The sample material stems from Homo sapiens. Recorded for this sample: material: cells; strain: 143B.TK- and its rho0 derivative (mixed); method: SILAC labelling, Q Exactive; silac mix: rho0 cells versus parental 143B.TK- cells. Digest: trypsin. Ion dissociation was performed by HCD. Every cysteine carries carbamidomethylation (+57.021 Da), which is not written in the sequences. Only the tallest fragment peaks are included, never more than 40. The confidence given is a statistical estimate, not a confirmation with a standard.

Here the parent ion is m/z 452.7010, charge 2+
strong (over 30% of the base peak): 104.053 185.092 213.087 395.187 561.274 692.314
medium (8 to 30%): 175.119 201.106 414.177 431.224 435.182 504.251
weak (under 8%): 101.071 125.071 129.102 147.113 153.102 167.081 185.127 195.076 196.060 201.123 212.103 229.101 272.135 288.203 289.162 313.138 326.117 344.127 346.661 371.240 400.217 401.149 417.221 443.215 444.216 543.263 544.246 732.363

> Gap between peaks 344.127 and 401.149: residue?
The interval measures 57.022 and matches glycine (G), residue mass 57.021.

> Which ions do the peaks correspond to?
Imm-Q 101.07, Imm-M 104.05, y1 175.12, a2 185.09, b2-H2O 195.08, int. PM-CO 201.11, b2 213.09, int. PM 229.10, y2-NH3 272.14, y2 289.16, b3-H2O 326.12, b3 344.13, y6++ 346.66, y7++ 395.19, b4 401.15, y3 417.22, y4 504.25, y5-H2O 543.26, y5-NH3 544.25, y5 561.27, y6 692.31

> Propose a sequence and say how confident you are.
DPMGSQNR - 0.99

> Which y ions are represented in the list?
y1, y2, y3, y4, y5, y6 and y7.

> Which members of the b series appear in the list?
b2, b3 and b4.